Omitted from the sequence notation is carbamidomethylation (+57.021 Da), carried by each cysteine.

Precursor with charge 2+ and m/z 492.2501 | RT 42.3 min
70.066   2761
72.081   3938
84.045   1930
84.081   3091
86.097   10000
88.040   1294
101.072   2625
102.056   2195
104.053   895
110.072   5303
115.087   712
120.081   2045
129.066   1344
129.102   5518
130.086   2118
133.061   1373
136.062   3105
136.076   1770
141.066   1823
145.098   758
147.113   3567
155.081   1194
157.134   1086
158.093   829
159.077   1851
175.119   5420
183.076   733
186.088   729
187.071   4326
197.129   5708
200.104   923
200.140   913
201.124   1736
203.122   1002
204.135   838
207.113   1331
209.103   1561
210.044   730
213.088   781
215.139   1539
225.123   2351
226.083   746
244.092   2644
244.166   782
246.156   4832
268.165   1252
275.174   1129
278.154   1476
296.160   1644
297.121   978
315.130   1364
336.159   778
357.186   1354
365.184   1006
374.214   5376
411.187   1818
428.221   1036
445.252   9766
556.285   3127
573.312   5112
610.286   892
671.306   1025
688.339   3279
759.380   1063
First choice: [-17.0265]-QLADQAQAR, probability 0.99
Mods: cyclisation to pyroglutamate on the N-terminus
Chemical formula: C40H66N14O15
Theoretical neutral mass: 982.4832 Da
Protein: Large ribosomal subunit protein eL19 (rpl-19, O02639)
Organism: Caenorhabditis elegans
Neutral mass: 982.486 Da
Marked peaks: y1 at 175.119, y2 at 246.156, y3 at 374.214, y4 at 445.252, y5 at 573.312, y6 at 688.339, y7 at 759.380, b2 at 225.123, b3 at 296.160, b4 at 411.187, b6 at 610.286, y1-NH3 at 158.093, y3-NH3 at 357.186, y4-NH3 at 428.221, y5-NH3 at 556.285, y6-NH3 at 671.306, y6-NH3++ at 336.159, b2-H2O at 207.113, b3-H2O at 278.154, a1 at 84.045, a2 at 197.129, a3 at 268.165, internal AD-CO at 159.077, internal AD at 187.071, internal QA at 200.104, internal DQ at 244.092, internal ADQ at 315.130, imm L/I at 86.097, imm D at 88.040, imm Q at 101.072

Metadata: Organisms in this study: Caenorhabditis elegans and Homo sapiens. Worm lysates were used for GFP-Trap or UV-crosslinked biotinylated-probe mRNA pull-down. Bound proteins were digested on-bead with the iST kit (trypsin) and measured label-free on a Q Exactive HF. Digestion was done with trypsin. The peptide ions were fragmented by HCD; the mass spectrometer was Q Exactive HF.